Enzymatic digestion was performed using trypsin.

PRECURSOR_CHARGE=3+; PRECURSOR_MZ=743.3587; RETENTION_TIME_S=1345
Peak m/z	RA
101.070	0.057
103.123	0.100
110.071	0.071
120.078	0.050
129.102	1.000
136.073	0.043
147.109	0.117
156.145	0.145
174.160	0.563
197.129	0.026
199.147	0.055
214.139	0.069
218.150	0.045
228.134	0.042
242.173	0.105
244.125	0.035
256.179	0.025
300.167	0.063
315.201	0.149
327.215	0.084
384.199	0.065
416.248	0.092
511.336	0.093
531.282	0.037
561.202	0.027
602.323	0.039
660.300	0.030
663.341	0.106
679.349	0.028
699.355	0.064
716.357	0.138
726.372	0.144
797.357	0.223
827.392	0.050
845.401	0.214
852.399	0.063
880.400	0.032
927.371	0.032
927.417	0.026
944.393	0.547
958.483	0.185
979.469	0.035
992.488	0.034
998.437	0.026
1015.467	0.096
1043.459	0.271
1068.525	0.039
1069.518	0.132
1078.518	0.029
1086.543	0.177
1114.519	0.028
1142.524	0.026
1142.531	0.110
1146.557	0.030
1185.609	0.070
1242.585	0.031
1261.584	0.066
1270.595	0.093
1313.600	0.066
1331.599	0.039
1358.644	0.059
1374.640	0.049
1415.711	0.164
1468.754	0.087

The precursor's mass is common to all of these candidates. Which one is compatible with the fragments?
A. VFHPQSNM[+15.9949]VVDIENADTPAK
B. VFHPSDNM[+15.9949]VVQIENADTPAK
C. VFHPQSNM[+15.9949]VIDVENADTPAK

B, peptide VFHPSDNM[+15.9949]VVQIENADTPAK. How many b and y ions does each candidate match? 10 for A, 15 for B and 8 for C.

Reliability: very strong, 99%
Explained peaks: 101.07 is Q immonium, 110.07 is H immonium, 129.10 is y1-H2O, 218.15 is y2, 228.13 is internal VQ, 315.20 is y3, 384.20 is b3, 416.25 is y4, 531.28 is y5, 716.36 is y7, 797.36 is b7, 827.39 is y8-H2O, 845.40 is y8, 880.40 is b8-CH4SO, 927.37 is b8-NH3, 944.39 is b8, 958.48 is y9, 979.47 is b9-CH4SO, 1015.47 is a9, 1043.46 is b9, 1068.53 is y10-H2O, 1069.52 is y10-NH3, 1086.54 is y10, 1142.53 is b10, 1185.61 is y11, 1242.59 is a11, 1270.60 is b11